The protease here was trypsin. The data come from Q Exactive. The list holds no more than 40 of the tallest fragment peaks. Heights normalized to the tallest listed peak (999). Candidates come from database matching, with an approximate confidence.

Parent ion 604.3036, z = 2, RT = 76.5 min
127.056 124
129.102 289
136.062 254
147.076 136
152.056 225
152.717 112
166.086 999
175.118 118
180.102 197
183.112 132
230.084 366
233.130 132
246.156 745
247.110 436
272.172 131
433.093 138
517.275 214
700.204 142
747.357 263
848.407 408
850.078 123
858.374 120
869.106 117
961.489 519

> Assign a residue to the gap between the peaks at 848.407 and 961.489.
The gap amounts to 113.082; the matching residue is leucine or isoleucine (L/I) at residue mass 113.084.

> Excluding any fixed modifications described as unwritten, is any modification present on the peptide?
Yes - oxidation on M2.

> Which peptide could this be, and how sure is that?
* VM[+15.9949]ITTEGVDAR, firm, 99%

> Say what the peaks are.
y2: 246.156
y9: 961.489
b2: 247.110
y8: 848.407
y7: 747.357
y5: 517.275
b2-CH4SO: 183.112
y1: 175.118